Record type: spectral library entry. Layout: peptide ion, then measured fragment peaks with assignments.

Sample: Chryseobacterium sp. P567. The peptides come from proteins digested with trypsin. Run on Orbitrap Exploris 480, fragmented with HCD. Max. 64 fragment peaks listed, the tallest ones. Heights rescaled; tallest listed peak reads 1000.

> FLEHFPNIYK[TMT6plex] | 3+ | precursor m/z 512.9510
110.071 : 240 = imm(H)
119.049 : 46
120.081 : 833 = imm(F)
133.043 : 153
136.076 : 698 = imm(Y)
200.139 : 27 = int(NI-CO)
202.078 : 86
212.103 : 82 = int(PN)
221.103 : 35
228.134 : 37 = int(NI)
230.170 : 241 = whole tag
233.165 : 202 = a_2
237.168 : 55
242.150 : 26
243.108 : 33
248.180 : 27
249.098 : 93 = int(EH-H2O)
257.140 : 62 = int(HF-CO)
261.160 : 38 = b_2
267.109 : 176 = int(EH)
280.165 : 52
285.135 : 119 = int(HF)
313.155 : 28
356.193 : 33
357.159 : 46
359.172 : 34 = int(FPN)
375.273 : 42
376.276 : 996 = y_1
380.193 : 96 = int(LEH)
396.166 : 55 = int(EHF-H2O)
400.276 : 60
408.188 : 30
414.177 : 190 = int(EHF)
427.232 : 50
434.259 : 36
473.328 : 125
477.248 : 31
477.302 : 48
496.231 : 32 = int(HFPN)
499.266 : 117 = a_4
505.297 : 249
527.261 : 217 = b_4
530.350 : 167
538.336 : 28
539.339 : 1000 = y_2
555.256 : 43
625.271 : 27
640.365 : 63
646.335 : 184 = a_5
652.423 : 118 = y_3
662.408 : 27
668.361 : 158
669.352 : 29
674.329 : 298 = b_5
693.335 : 38
738.357 : 35
766.466 : 44 = y_4
777.434 : 31
800.396 : 44
828.390 : 30
846.493 : 42 = y_5-NH3
857.431 : 32 = a_7
863.517 : 124 = y_5
885.424 : 145 = b_7
Estimated confidence: 99%

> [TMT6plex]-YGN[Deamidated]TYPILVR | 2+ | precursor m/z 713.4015
136.076 : 149 = imm(Y)
158.092 : 74 = y_1-NH3
169.133 : 47
175.119 : 481 = y_1
183.149 : 149 = int(PI-CO)
185.165 : 58 = int(LV-CO)
188.160 : 49
202.078 : 118
211.144 : 123 = int(PI)
213.160 : 44 = int(LV)
230.170 : 627 = whole tag
257.161 : 76 = y_2-NH3
274.187 : 46 = y_2
301.244 : 61
324.228 : 77 = int(PIL)
329.239 : 145
365.238 : 118 = a_1
370.245 : 80 = y_3-NH3
376.276 : 192
387.271 : 42 = y_3
393.233 : 136 = b_1
430.286 : 109
450.255 : 65 = b_2
457.297 : 75
463.727 : 65
468.265 : 127
475.344 : 164
493.297 : 50
501.360 : 47
511.344 : 40
529.355 : 262
557.361 : 40
565.281 : 788 = b_3
580.381 : 75 = y_5-NH3
585.355 : 150
588.427 : 60
597.407 : 104 = y_5
628.396 : 53
648.320 : 38 = b_4-H2O
656.392 : 222
666.329 : 196 = b_4
683.428 : 205
685.418 : 42
685.481 : 341
691.388 : 52
704.394 : 75 = precursor-H2O(2+)
760.471 : 83 = y_6
801.396 : 74 = a_5
817.491 : 67
829.391 : 528 = b_5
861.518 : 1000 = y_7
879.548 : 65
926.444 : 61 = b_6
930.539 : 55
976.546 : 81 = y_8
1011.535 : 75 = a_7
1033.566 : 197 = y_9
1039.528 : 241 = b_7
1152.613 : 132 = b_8
1196.630 : 129
1251.663 : 82
1267.667 : 174
1268.667 : 405
1271.675 : 219
Estimated confidence: 99%

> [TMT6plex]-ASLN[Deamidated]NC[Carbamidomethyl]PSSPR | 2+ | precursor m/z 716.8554
111.398 : 28
112.087 : 35 = imm(R-NH3)
158.092 : 28 = y_1-NH3
172.861 : 29
175.119 : 67 = y_1
188.159 : 29
193.299 : 27
202.078 : 1000
212.139 : 48
230.170 : 434 = whole tag
254.115 : 41
255.145 : 177 = y_2-NH3
272.172 : 115 = y_2
273.213 : 133 = a_1
275.082 : 35 = int(NC[Carbamidomethyl])
301.207 : 144 = b_1
317.203 : 36
342.177 : 62 = y_3-NH3
359.203 : 52 = y_3
360.245 : 45 = a_2
376.275 : 138
388.240 : 135 = b_2
412.345 : 28
445.716 : 42
473.330 : 80 = a_3
475.344 : 68
501.323 : 78 = b_3
504.051 : 28
516.300 : 47
519.333 : 43
526.262 : 54 = y_5-NH3
543.287 : 131 = y_5
615.363 : 30
616.350 : 554 = b_4
631.437 : 75
681.325 : 34
695.852 : 31
701.849 : 61
703.320 : 115 = y_6
707.846 : 122 = precursor-H2O(2+)
730.394 : 184 = b_5
800.335 : 41 = y_7-NH3
802.387 : 85
817.360 : 805 = y_7
817.452 : 53
862.427 : 80 = a_6
890.421 : 184 = b_6
932.386 : 188 = y_8
958.478 : 40
1045.474 : 53 = y_9
1046.518 : 27 = a_8
1057.545 : 31
1074.503 : 47 = b_8
1132.504 : 169 = y_10
1143.524 : 41 = b_9-H2O
1161.542 : 39 = b_9
1164.458 : 45
1203.541 : 93
1203.690 : 28
1257.552 : 47
1258.549 : 72
1274.571 : 204
1275.570 : 511
1478.161 : 31
Estimated confidence: 99%

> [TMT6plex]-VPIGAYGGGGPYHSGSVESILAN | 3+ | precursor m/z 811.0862
110.071 : 250 = imm(H)
110.278 : 50
110.334 : 54
133.061 : 730 = y_1
136.076 : 562 = imm(Y)
157.133 : 133 = int(LA-CO)
173.128 : 73 = int(SI-CO)
185.128 : 128 = int(LA)
187.071 : 294 = y_2-NH3
199.071 : 56
201.123 : 54 = int(SI)
202.078 : 146
204.098 : 449 = y_2
230.170 : 416 = whole tag
301.209 : 55
301.243 : 312 = a_1
317.182 : 95 = y_3
329.238 : 970 = b_1
334.220 : 47
376.276 : 62
400.275 : 48
415.752 : 53
444.263 : 79
539.375 : 102 = b_3
596.397 : 215 = b_4
639.438 : 45 = a_5
666.283 : 54
667.433 : 679 = b_5
714.384 : 171
728.382 : 232 = b_13(2+)
771.898 : 173 = b_14(2+)
800.409 : 125 = b_15(2+)
829.927 : 78
830.505 : 148
831.497 : 62
834.919 : 248 = b_16-H2O(2+)
843.924 : 379 = b_16(2+)
879.461 : 103
884.453 : 226 = b_17-H2O(2+)
887.518 : 93 = b_7
893.458 : 212 = b_17(2+)
943.984 : 47
957.980 : 454 = b_18(2+)
983.500 : 73
983.986 : 84
987.498 : 128
992.490 : 1000 = b_19-H2O(2+)
1001.491 : 416 = b_19(2+)
1001.997 : 567 = b_19(2+) 13C
1035.536 : 50
1044.040 : 53
1049.034 : 128 = b_20-H2O(2+)
1049.533 : 182 = b_20-H2O(2+) 13C
1058.582 : 151 = b_10
1085.463 : 49
1097.464 : 53
1154.485 : 98
1290.705 : 50 = a_12
1318.703 : 167 = b_12
1463.818 : 47
1464.816 : 52
1587.730 : 49
1655.745 : 89
1673.752 : 61
Estimated confidence: 99%

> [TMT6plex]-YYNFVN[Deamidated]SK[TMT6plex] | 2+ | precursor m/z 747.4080
110.071 : 114
136.075 : 252 = imm(Y)
173.149 : 72
175.119 : 76
175.156 : 60
188.159 : 51
199.181 : 85
201.123 : 71
202.077 : 362
227.175 : 114
230.170 : 1000 = whole tag
233.128 : 46
243.134 : 48
256.093 : 54
261.090 : 48
274.102 : 50
356.218 : 146
365.238 : 114 = a_1
376.275 : 620 = y_1
393.233 : 268 = b_1
404.232 : 61
454.756 : 49
463.307 : 882 = y_2
475.344 : 62
477.322 : 84
485.133 : 74
489.359 : 148
556.296 : 119 = b_2
561.355 : 88
576.392 : 110
578.334 : 364 = y_3
600.393 : 51
618.400 : 106
660.374 : 49 = y_4-NH3
670.338 : 185 = b_3
677.402 : 109 = y_4
689.442 : 159
690.437 : 106
716.435 : 99
719.399 : 55
724.420 : 78
729.391 : 67
738.413 : 58
738.890 : 80 = precursor-NH3(2+)
789.413 : 94 = a_4
811.451 : 49
817.406 : 243 = b_4
888.475 : 75 = a_5
890.549 : 47
891.558 : 74
908.501 : 493
916.475 : 185 = b_5
938.506 : 84 = y_6
989.563 : 48
1031.500 : 386 = b_6
1046.576 : 54
1101.578 : 120 = y_7
1106.564 : 88
1107.569 : 115
1264.635 : 55
1335.726 : 132
1336.706 : 177
1337.677 : 142
1339.680 : 150
Estimated confidence: 99%